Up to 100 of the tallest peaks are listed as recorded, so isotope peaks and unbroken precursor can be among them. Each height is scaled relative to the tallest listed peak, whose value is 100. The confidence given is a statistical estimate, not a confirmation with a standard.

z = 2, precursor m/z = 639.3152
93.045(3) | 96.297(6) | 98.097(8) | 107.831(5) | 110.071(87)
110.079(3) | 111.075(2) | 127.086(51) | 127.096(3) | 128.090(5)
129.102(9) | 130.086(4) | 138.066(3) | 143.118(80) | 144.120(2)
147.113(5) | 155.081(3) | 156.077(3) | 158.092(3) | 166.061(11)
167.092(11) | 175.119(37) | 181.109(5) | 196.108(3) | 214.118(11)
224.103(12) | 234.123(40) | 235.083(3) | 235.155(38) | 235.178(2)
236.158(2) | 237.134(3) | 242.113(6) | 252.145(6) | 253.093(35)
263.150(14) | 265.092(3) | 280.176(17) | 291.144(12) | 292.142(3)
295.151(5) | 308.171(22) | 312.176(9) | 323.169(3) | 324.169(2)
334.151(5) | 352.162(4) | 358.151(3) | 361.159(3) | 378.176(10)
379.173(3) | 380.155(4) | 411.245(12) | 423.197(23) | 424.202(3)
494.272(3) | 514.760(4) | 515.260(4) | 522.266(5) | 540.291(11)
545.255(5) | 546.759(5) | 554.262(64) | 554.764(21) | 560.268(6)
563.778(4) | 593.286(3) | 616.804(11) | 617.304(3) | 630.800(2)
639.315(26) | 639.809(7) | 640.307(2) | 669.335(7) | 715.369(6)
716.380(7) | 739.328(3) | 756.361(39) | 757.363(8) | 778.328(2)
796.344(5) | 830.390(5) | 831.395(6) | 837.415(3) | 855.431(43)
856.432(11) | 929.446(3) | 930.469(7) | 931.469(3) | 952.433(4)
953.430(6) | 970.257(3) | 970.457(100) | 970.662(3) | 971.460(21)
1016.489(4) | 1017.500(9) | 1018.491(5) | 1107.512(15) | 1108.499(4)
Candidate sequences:
1. [Carbamidomethyl]-LHDVSEEVHR | 0.80
2. something else | 0.20
Measured neutral mass: 1276.616 Da
Annotation:
y8 970.46
immonium H 110.07
a1 143.12
y9^2 554.26
y7 855.43
y6 756.36
y1 175.12
int. HD 253.09
parent^2 639.32
b3 423.20
b2 308.17
y8 iso1 971.46
y9^2 iso1 554.76
a2 280.18
y9 1107.51
y3 411.25
y7 iso1 856.43
y4 540.29
y2 312.18
y6 iso1 757.36
y5 669.34
y8-NH3 953.43
y9-H2O^2 545.26
y2-NH3 295.15
b4 522.27
int. HDV 352.16
a4 494.27
int. VH 237.13
y7-H2O 837.42
y1-NH3 158.09
b3 iso1 424.20
y6-NH3 739.33
parent-NH3^2 630.80
immonium H iso1 111.08
a1 iso1 144.12

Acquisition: Sample from Escherichia coli. Protease: trypsin. Acquired on Q Exactive with HCD.